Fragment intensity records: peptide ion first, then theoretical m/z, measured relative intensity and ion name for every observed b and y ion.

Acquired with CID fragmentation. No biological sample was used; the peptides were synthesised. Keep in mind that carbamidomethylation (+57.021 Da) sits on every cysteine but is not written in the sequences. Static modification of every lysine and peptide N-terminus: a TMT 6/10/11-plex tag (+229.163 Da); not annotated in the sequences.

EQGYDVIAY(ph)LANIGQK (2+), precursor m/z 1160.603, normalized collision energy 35
> [359.213] 50 b1
> [376.276] 130 y1
> [487.271] 110 b2
> [504.334] 60 y2
> [544.293] 110 b3
> [561.356] 470 y3
> [643.839] 10 y9(2+)
> [674.440] 210 y4
> [707.356] 120 b4
> [749.915] 20 y11(2+)
> [788.483] 250 y5
> [822.383] 1000 b5
> [859.520] 300 y6
> [888.960] 10 y13(2+)
> [921.452] 500 b6
> [972.604] 280 y7
> [981.500] 20 y15(2+)
> [1034.536] 550 b7
> [1105.573] 270 b8
> [1215.634] 170 y8
> [1286.671] 420 y9
> [1348.602] 200 b9
> [1399.755] 310 y10
> [1461.686] 160 b10
> [1498.823] 460 y11
> [1532.724] 180 b11
> [1613.850] 100 y12
> [1646.766] 180 b12
> [1759.851] 300 b13
> [1776.913] 30 y13
> [1816.872] 50 b14
> [1833.935] 70 y14
> [1944.931] 160 b15

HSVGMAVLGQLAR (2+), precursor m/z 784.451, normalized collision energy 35
> [367.229] 333 b1
> [406.718] 250 b6(2+)
> [454.261] 333 b2
> [456.252] 83 b7(2+)
> [512.794] 83 b8(2+)
> [544.320] 167 y5
> [553.330] 167 b3
> [605.334] 167 b10(2+)
> [610.351] 250 b4
> [657.404] 167 y6
> [661.876] 167 b11(2+)
> [741.392] 250 b5
> [756.473] 333 y7
> [812.429] 250 b6
> [827.510] 250 y8
> [911.497] 500 b7
> [958.550] 167 y9
> [1015.572] 917 y10
> [1024.581] 167 b8
> [1114.640] 417 y11
> [1201.672] 1000 y12
> [1209.661] 83 b10
> [1393.782] 167 b12

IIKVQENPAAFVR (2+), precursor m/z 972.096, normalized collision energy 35
> [343.254] 180 b1
> [387.716] 20 y7(2+)
> [421.256] 140 y3
> [452.238] 10 y8(2+)
> [456.338] 190 b2
> [492.293] 90 y4
> [563.330] 30 y5
> [565.801] 20 y10(2+)
> [585.387] 120 b6(2+)
> [642.408] 630 b7(2+)
> [660.383] 410 y6
> [690.934] 240 b8(2+)
> [726.453] 660 b9(2+)
> [744.430] 280 y11(2+)
> [761.971] 1000 b10(2+)
> [774.426] 910 y7
> [800.972] 650 y12(2+)
> [813.596] 840 b3
> [835.506] 390 b11(2+)
> [885.040] 480 b12(2+)
> [903.468] 360 y8
> [912.665] 410 b4
> [1031.527] 430 y9
> [1040.723] 340 b5
> [1130.595] 760 y10
> [1169.766] 670 b6
> [1283.809] 530 b7
> [1380.861] 30 b8
> [1451.899] 60 b9
> [1487.853] 210 y11
> [1522.936] 160 b10
> [1600.937] 320 y12
> [1670.004] 90 b11
> [1769.073] 270 b12